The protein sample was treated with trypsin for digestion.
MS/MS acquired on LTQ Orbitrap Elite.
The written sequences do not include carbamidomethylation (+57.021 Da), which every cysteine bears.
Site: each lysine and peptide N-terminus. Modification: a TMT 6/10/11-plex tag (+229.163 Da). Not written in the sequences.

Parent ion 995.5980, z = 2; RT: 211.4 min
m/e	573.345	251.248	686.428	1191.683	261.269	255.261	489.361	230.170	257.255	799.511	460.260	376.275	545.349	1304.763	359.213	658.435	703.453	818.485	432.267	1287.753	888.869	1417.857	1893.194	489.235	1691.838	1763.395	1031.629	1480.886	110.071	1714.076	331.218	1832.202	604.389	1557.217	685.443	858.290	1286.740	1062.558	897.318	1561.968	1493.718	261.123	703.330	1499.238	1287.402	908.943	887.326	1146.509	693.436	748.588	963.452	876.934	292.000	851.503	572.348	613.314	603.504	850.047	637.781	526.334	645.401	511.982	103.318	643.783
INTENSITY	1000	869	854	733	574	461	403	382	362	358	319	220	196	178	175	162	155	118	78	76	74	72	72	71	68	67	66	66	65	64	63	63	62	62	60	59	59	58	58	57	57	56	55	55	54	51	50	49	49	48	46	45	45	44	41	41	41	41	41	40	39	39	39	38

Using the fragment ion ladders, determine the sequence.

The neutral mass is 1989.181 Da for the 2+ precursor at m/z 995.5980.

With water plus a proton (19.018) as the starting point, the y ladder from the C-terminus reads:
y1 376.275: +357.257 = K(+229.16)
y2 489.361: +113.086 = L/I
y3 604.389: +115.028 = D
y4 703.453: +99.064 = V
y5 818.485: +115.032 = D
y ion 1191.683: +373.198 = a stretch of undetermined residues
y ion 1304.763: +113.080 = L/I
y ion 1417.857: +113.094 = L/I
MH+ exceeds the last y ion by 572.33, corresponding to a stretch of undetermined residues

Stepping through the b ions from the N-terminus, beginning from a proton (1.007):
b1 359.213: +358.206 = E with the terminal +229.16
b2 460.260: +101.047 = T
b3 573.345: +113.085 = L/I
b4 686.428: +113.083 = L/I
b5 799.511: +113.083 = L/I
b ion 1287.753: +488.242 = a stretch of undetermined residues

Putting the steps together: ETLLL(373.198 Da)DVDLK. This is not a full sequence. Read L as L or I.

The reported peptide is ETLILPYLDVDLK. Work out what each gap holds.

The gap of 373.198 is PYL, calculated 373.200.
Its calculated mass is 1989.180 Da, and the precursor gives 1989.181.

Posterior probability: 99%
Ion assignments:
tag ion	230.170
internal PY	261.123
a1	331.218
b1	359.213
y1	376.275
a2	432.267
b2	460.260
internal PYLD	489.235
y2	489.361
a3	545.349
b3	573.345
y3	604.389
a4	658.435
y4-H2O	685.443
b4	686.428
internal PYLDVD	703.330
y4	703.453
b5	799.511
y5	818.485
y8	1191.683
y9-H2O	1286.740
b9	1287.753
y9	1304.763
y10	1417.857